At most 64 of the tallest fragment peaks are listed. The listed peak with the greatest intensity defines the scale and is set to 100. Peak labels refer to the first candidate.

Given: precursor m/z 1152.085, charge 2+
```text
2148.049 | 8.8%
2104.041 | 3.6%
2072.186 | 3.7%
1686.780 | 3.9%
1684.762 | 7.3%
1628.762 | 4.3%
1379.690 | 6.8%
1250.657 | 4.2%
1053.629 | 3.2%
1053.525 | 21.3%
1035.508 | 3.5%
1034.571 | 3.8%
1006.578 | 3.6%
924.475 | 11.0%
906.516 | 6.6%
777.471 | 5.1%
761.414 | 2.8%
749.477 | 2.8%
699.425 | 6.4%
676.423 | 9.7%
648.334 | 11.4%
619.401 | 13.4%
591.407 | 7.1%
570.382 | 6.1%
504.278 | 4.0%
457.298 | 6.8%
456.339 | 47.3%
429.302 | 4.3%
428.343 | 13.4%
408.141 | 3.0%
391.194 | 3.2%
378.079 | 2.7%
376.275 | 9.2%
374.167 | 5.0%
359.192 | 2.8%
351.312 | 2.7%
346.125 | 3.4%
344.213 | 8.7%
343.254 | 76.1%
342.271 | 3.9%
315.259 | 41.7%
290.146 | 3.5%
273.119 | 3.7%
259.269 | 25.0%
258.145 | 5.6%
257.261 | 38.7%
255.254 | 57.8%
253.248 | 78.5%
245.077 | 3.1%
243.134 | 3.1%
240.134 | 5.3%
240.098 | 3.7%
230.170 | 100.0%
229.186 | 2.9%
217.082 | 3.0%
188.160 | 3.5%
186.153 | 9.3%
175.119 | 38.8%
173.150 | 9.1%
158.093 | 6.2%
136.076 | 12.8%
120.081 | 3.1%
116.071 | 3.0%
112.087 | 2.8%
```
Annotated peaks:
- y1, 175.119
- y2, 290.146
- y3, 391.194
- y4, 504.278
- y6, 648.334
- y7, 761.414
- y8, 924.475
- y9, 1053.525
- y15, 1684.762
- b1, 343.254
- b2, 456.339
- b3, 619.401
- b4, 676.423
- b5, 777.471
- b6, 906.516
- b7, 1034.571
- b9, 1250.657
- b10, 1379.690
- y1-NH3, 158.093
- y2-NH3, 273.119
- y3-NH3, 374.167
- y9-H2O, 1035.508
- a1, 315.259
- a2, 428.343
- a3, 591.407
- a5, 749.477
- a7, 1006.578
- TD internal, 217.082
- IGS-H2O internal, 240.134
- DE internal, 245.077
- IGS internal, 258.145
- TDE internal, 346.125
- GSLT internal, 359.192
- DEY internal, 408.141
- imm R-NH3, 112.087
- imm Y, 136.076
- whole tag, 230.170
Candidate peptides:
* (tmt)-LLYGTEQTDEYIGSLTDR (very high)
PTMs: a TMT 6/10/11-plex tag on the N-terminus
Calculated mass: 2302.1532 Da
Explained intensity: 61%
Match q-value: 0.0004
Residues the ladder does not order: T8-D9, G13-S14

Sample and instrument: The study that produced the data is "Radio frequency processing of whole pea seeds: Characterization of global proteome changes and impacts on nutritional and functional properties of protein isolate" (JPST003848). The sample comes from Lathyrus oleraceus subsp. oleraceus. Recorded for this sample: material: seed protein isolate. Proteolysis: trypsin. Data were collected on Q Exactive.